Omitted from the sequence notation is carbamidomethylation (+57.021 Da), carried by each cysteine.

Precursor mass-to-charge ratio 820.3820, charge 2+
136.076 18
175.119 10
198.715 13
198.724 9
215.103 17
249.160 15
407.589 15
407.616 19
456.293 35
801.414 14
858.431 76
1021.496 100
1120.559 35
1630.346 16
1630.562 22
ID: VDASM[+15.9949]VYGSEEPLAR (prob. 99%)
PTMs: oxidation on M5
Molecular formula: C69H110N18O26S
Calculated mass: 1638.7559 Da
Precursor mass error: -4.0 ppm
Bonds covered: 7 of 14
Protein match: Myeloperoxidase (MPO, P05164)
Cleavage: one end was not made by the enzyme
Ions assigned: Imm-Y = 136.076, y1 = 175.119, b2 = 215.103, y4 = 456.293, y7 = 801.414, y8 = 858.431, y9 = 1021.496, y10 = 1120.559

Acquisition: Sample origin: Homo sapiens. Sample details: material: neutrophil extracellular trap proteins (nuclease-released); treatment: PMA (phorbol 12-myristate 13-acetate); dose: 50 nM; time: 4 h stimulation; medium: RPMI 1640 with 2% human AB serum. Digestion protease: trypsin. Note that the instrument was Q Exactive.